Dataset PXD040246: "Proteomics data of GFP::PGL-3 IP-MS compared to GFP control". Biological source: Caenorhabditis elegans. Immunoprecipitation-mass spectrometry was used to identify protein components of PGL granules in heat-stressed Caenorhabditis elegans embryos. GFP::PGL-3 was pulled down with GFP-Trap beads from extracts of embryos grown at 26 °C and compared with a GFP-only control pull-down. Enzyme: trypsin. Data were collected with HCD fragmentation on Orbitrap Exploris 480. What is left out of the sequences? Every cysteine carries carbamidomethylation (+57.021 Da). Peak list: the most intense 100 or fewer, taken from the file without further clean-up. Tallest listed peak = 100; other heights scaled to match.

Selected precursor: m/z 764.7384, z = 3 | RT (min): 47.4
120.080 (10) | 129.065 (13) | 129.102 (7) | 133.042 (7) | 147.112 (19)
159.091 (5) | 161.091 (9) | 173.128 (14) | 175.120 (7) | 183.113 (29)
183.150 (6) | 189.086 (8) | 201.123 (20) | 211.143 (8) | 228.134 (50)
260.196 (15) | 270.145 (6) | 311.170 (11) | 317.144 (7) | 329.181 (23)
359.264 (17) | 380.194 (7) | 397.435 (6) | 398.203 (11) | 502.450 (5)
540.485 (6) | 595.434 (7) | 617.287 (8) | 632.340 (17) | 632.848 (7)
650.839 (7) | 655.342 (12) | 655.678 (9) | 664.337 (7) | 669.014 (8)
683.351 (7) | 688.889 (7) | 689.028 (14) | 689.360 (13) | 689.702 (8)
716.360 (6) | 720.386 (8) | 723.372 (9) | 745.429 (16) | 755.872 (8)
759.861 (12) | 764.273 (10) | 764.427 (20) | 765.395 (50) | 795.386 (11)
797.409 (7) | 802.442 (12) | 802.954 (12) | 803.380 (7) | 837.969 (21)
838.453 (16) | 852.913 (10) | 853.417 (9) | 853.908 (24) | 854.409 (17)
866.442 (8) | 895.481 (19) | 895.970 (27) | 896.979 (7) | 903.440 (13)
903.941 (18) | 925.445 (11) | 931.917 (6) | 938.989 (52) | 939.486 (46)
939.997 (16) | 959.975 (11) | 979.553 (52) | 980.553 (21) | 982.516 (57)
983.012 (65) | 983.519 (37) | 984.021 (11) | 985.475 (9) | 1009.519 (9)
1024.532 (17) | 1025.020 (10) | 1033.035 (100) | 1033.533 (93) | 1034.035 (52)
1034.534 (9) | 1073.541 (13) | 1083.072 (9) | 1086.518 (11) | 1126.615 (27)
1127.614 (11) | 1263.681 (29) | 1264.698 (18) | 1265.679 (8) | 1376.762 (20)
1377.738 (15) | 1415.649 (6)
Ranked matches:
  GAVTSSDANIIHFPHSALDVIK - 99%
Mass error: +1.0 ppm | Matched intensity: 64% | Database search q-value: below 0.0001 | From protein: HTH OST-type domain-containing protein (lotr-1, A5Z2T6) | Order not fixed by the main ion series: G1-A2, P14-D19
Peak labels: 147.112: y1, 260.196: y2, 359.264: y3, 979.553: y9, 1126.615: y10, 1263.681: y11, 632.340: y11++, 1376.762: y12, 688.889: y12++, 745.429: y13++, 802.442: y14++, 837.969: y15++, 895.481: y16++, 938.989: y17++, 982.516: y18++, 1033.035: y19++, 689.028: y19+++, 129.065: b2, 228.134: b3, 329.181: b4, 1073.541: b21++, 129.102: y1-H2O, 1024.532: y19-NH3++, 311.170: b4-H2O, 398.203: b5-H2O, 161.091: int(TS-CO), 173.128: int(VT-CO), 183.113: int(VT-H2O), 189.086: int(TS), 201.123: int(VT), 120.080: immonium F, 689.360: y19+++ M+1, 939.486: y17++ M+1, 980.553: y9 M+1, 983.012: y18++ M+1, 983.519: y18++ M+2, 984.021: y18++ M+3, 1033.533: y19++ M+1, 1034.035: y19++ M+2, 1034.534: y19++ M+3, 1127.614: y10 M+1